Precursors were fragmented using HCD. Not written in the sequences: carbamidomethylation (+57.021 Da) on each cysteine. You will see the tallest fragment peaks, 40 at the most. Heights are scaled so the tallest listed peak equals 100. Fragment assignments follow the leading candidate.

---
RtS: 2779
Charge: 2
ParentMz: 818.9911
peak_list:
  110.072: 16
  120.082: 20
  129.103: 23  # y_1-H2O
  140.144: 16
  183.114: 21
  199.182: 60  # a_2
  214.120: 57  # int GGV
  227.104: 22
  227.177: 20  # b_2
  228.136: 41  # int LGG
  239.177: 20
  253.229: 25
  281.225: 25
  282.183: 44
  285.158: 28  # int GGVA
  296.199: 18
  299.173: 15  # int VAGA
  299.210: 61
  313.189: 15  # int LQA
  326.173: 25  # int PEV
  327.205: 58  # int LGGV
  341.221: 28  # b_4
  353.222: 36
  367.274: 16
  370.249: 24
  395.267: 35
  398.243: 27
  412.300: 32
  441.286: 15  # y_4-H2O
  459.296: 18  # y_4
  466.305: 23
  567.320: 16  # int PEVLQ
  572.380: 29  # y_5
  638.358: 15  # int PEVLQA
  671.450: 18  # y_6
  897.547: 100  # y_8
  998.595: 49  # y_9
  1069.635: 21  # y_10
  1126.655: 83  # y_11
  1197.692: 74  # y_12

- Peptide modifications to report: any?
  None.

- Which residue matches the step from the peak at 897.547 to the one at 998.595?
  The distance between the peaks is 101.048, which fits the residue mass of threonine (T), 101.048.

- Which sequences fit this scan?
  LLGGVAGATPEVLQALK
Match probability: 0.99
Competing matches: none close